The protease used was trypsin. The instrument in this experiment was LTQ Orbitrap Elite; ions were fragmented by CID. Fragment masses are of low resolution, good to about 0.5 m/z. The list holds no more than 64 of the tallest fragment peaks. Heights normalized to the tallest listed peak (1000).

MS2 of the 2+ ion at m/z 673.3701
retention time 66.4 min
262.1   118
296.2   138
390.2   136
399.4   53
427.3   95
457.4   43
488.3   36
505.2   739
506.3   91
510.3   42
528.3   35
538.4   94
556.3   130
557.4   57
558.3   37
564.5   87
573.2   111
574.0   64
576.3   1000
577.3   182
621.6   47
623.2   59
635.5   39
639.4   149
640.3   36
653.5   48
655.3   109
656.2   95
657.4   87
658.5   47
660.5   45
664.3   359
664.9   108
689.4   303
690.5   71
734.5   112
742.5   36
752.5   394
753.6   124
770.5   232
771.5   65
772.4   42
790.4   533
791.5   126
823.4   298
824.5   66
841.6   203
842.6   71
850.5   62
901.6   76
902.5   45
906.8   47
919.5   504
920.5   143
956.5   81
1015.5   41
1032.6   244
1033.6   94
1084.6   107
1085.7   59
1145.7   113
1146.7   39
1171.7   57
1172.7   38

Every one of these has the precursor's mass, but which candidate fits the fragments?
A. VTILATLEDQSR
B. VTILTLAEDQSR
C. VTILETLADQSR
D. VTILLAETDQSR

Result: C, VTILETLADQSR.

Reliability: very high
Assignments:
y2 262.1
y3 390.2
y4 505.2
y5 576.3
y6 689.4
y7 790.4
y8 919.5
y9 1032.6
y10 1145.7
b4 427.3
b5 556.3
b6 657.4
b7 770.5
b8 841.6
b9 956.5
b10 1084.6
b11 1171.7
y4-NH3 488.3
y8-H2O 901.6
y9-NH3 1015.5
y10-H2O++ 564.5
b3-H2O 296.2
b5-H2O 538.4
b6-H2O 639.4
b7-H2O 752.5
b8-H2O 823.4
a4 399.4
a5 528.3
a7 742.5
prec-H2O++ 664.3
y4 iso1 506.3
b5 iso1 557.4
y5 iso1 577.3
b6-H2O iso1 640.3
b6 iso1 658.5
y6 iso1 690.5
b7-H2O iso1 753.6
b7 iso1 771.5
y7 iso1 791.5
b8 iso1 842.6
y8 iso1 920.5
y9 iso1 1033.6
b10 iso1 1085.7
y10 iso1 1146.7
b11 iso1 1172.7